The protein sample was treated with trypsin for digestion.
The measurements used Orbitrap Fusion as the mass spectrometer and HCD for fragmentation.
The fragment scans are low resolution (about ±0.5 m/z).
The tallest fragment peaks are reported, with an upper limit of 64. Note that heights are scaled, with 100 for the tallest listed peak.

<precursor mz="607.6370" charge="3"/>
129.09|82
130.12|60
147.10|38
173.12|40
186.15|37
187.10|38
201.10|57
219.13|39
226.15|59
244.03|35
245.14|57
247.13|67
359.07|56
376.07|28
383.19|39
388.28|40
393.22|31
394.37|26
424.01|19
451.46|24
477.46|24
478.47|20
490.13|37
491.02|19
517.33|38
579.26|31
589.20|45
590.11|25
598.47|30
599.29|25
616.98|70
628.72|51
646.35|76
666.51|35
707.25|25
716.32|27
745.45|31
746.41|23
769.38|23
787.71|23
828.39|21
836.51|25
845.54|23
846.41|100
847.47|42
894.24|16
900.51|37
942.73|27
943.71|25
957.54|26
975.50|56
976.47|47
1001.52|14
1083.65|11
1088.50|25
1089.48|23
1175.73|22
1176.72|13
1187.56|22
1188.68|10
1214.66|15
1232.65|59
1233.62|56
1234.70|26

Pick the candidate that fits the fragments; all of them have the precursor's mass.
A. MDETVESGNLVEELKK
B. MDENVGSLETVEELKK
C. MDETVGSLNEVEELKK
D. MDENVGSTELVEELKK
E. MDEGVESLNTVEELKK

The answer is B. b and y ions matched: 11 for A, 19 for B, 12 for C, 16 for D and 13 for E.

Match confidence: 99%
Identified fragments: 129.09 y1-H2O | 147.10 y1 | 219.13 a2 | 247.13 b2 | 376.07 b3 | 388.28 y3 | 424.01 b8 2+ or y7 2+ | 490.13 b4 | 517.33 y4 | 589.20 b5 | 616.98 y11 2+ | 646.35 y5 | 666.51 y12 2+ | 716.32 b7-NH3 | 745.45 y6 | 787.71 y14 2+ | 828.39 b8-H2O or y7-H2O | 836.51 y15-H2O 2+ | 845.54 y15 2+ | 846.41 y7 or b8 | 975.50 y8 | 1088.50 y9 | 1175.73 y10 | 1176.72 y10 M+1 | 1214.66 y11-H2O | 1232.65 y11 | 1233.62 y11 M+1